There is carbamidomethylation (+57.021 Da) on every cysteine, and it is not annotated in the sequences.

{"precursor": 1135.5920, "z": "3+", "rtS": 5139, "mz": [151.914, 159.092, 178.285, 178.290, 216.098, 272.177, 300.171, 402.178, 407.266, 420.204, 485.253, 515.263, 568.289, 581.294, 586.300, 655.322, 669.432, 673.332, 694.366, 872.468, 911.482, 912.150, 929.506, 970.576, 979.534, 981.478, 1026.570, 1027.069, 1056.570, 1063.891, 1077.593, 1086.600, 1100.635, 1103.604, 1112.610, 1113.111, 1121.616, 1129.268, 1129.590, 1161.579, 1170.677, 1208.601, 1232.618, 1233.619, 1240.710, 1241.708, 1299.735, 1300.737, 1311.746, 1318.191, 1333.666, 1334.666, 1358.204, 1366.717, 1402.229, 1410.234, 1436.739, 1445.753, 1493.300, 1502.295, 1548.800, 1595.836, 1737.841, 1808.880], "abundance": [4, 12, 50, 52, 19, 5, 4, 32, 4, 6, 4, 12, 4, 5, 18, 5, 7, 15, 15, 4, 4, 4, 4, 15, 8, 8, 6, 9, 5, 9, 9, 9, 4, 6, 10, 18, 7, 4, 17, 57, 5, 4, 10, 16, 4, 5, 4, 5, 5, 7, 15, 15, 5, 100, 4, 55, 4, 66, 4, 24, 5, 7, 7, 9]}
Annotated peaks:
694.366 → y6
981.478 → y9
1208.601 → y11
1737.841 → y16
1808.880 → y17
1318.191 → y25²⁺
1366.717 → y26²⁺
1410.234 → y27²⁺
1445.753 → y28²⁺
1502.295 → y29²⁺
1063.891 → y30³⁺
216.098 → b2
402.178 → b3
515.263 → b4
586.300 → b5
673.332 → b6
1358.204 → y26-NH3²⁺
1436.739 → y28-H2O²⁺
1493.300 → y29-H2O²⁺
568.289 → b5-H2O
655.322 → b6-H2O
1129.590 → precursor-H2O³⁺
272.177 → int(WL-CO)
300.171 → int(WL)
407.266 → int(PPLV)
485.253 → int(NWLA)
159.092 → immonium W
First choice: TNWLASPPLVVAYALAGNMNINLASEPIGHDR
P(correct): 90%
PTMs: none; Formula: C152H238N42O45S; Precursor error: +5.7 ppm; Matched intensity: 54%; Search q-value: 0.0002; Protein match: Aconitate hydratase A (acnA, P25516); Protein positions: 546-577; Observed mass: 3403.754 Da; Residues the ladder does not order: T1-N2, P8-L15, G17-I21, N22-L23, A24-E26, P27-R32

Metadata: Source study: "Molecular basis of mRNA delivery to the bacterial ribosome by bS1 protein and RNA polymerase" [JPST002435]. Sample: Escherichia coli. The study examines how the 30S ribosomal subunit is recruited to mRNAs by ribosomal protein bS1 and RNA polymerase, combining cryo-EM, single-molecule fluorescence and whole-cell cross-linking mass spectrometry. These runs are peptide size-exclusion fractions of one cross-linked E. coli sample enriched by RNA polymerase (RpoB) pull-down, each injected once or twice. Recorded for this sample: fraction: peptide SEC fraction 6. Digestion: trypsin. Instrument and fragmentation method: Orbitrap Fusion Lumos, HCD.